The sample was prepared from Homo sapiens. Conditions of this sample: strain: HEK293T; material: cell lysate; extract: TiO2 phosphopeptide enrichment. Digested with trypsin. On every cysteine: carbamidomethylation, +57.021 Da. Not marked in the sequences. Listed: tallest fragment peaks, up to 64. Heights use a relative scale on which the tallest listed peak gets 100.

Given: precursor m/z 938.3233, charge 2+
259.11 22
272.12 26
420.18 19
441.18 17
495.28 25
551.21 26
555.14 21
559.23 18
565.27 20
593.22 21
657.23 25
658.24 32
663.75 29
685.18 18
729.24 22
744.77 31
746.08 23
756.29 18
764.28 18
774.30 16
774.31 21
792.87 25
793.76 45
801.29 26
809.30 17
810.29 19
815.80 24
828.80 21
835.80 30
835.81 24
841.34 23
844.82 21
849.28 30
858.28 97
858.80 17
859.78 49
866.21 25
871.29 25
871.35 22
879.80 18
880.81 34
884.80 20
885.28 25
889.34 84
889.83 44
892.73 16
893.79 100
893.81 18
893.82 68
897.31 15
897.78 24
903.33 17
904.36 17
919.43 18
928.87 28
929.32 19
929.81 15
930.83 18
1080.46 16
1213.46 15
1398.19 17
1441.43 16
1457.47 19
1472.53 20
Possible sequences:
* QYHESEEES(ph)EEEEAA (confidence 0.80)
* QYHES(ph)EEESEEEEAA (confidence 0.15)
The peaks do not settle the modification site.
From protein: Probable RNA-binding protein EIF1AD (EIF1AD, Q8N9N8)
Residues: 151-165
Protein's organism: Homo sapiens
Labelled peaks under the best match: 272.12 [y3-18], 551.21 [b9-98^2], 729.24 [b11^2], 744.77 [b12-98^2], 756.29 [b6-18], 774.30 [b6], 793.76 [b12^2], 809.30 [b13-98^2], 844.82 [b14-98^2], 849.28 [b13-18^2], 858.28 [b13^2], 884.80 [b14-18^2], 885.28 [b14-17^2], 889.34 [parent-98^2], 893.81 [b14^2], 903.33 [b7], 929.32 [parent-18^2], 929.81 [parent-17^2], 1457.47 [b11]